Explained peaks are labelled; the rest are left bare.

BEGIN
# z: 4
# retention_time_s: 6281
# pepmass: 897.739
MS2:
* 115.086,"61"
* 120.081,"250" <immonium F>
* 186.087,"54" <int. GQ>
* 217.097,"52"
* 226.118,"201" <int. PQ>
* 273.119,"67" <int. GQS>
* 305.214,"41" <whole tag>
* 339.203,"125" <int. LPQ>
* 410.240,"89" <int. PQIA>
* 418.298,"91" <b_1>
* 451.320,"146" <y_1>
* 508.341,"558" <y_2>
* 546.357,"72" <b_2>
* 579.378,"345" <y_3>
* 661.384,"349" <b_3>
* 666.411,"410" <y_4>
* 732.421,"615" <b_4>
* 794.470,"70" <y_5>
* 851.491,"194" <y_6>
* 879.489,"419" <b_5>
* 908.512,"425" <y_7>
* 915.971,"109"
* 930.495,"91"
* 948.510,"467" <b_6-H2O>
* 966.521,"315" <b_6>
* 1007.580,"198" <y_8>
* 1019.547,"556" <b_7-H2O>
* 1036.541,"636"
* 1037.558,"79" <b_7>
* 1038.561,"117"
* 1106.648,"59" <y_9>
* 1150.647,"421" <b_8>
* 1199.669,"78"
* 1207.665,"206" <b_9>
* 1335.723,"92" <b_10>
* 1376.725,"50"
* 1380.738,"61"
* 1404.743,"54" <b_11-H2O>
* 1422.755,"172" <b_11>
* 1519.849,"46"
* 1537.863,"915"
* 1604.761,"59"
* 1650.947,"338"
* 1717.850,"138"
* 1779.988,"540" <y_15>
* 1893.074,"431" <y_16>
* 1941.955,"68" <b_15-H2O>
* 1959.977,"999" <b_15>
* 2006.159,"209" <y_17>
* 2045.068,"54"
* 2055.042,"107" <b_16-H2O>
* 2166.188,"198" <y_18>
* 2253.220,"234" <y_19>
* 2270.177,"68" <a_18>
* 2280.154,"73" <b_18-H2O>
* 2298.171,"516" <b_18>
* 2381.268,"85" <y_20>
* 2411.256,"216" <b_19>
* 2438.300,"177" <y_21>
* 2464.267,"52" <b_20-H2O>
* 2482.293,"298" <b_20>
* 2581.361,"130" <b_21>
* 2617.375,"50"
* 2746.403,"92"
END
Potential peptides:
  [TMTpro]-LQDAFSALGQSC[Carbamidomethyl]LLELPQIAVVGGQSAGK[TMTpro], carrying a sodium ion in place of a proton (+21.982 Da) at an undetermined site, 90%
From protein: Dynamin-3 (Dnm3, Q08877)
Precursor neutral mass: 3586.927 Da

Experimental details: The sample is from Rattus norvegicus. Recorded for this sample: material: hippocampus; time: aged (70 weeks old at start); tmt mix: ethanol gavage and water gavage rats; fraction: 16. The peptides result from digestion with trypsin. Acquisition instrument: Q Exactive HF.